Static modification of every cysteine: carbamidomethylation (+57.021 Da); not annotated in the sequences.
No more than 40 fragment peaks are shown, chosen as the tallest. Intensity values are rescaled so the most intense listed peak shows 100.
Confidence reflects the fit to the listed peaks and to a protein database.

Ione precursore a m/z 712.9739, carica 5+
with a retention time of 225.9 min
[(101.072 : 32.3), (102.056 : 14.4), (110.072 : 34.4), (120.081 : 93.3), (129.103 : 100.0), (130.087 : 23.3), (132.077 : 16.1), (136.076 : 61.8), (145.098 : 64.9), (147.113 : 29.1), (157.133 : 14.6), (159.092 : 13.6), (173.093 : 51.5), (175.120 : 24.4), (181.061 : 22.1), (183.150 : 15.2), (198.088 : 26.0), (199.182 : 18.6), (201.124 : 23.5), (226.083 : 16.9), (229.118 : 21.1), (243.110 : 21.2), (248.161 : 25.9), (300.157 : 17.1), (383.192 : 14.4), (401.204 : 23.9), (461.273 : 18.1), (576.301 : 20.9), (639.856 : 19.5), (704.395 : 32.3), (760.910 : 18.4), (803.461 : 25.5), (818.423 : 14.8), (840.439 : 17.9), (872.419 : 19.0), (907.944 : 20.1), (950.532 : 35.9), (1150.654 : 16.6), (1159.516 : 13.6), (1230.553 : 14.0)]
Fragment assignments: 147.113 y1 +K, 248.161 y2 +T, 461.273 y4 +NV, 576.301 y5 +D, 704.395 y6 +K, 803.461 y7 +V, 950.532 y8 +F, 1150.654 y10 +SI, 639.856 y12++ +GA, 760.910 y14++ +NQ, 173.093 b2 +TA, 401.204 b4 +LD, 872.419 b16++, 907.944 b17++ +A, 129.103 y1-H2O, 130.087 y1-NH3, 383.192 b4-H2O, 145.098 a2, 201.124 int SI, 229.118 int LD, 243.110 int NQ, 300.157 int ALD, 101.072 Imm-Q, 102.056 Imm-E, 110.072 Imm-H, 120.081 Imm-F
Best match: TALDLAAFKGHTECVEALINQGASIFVKDNVTK
Probability: 90%
Modifications: only the fixed ones
Molecular formula: C157H254N42O50S
Theoretical neutral mass: 3559.8345 Da
Precursor mass error: -0.4 ppm
Matched intensity: 74%
Bond coverage: 14 of 32
Source protein: Serine/threonine-protein phosphatase 6 regulatory ankyrin repeat subunit B (ANKRD44, Q8N8A2)
Protein's organism: Homo sapiens

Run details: The sample is from Homo sapiens. Conditions of this sample: material: peripheral blood mononuclear cells; treatment: inflammatory stimulation; extract: cytoplasmic protein fraction; method: Q Exactive, shotgun LC-MS/MS. Digestion enzyme: trypsin. The method of fragmentation was HCD.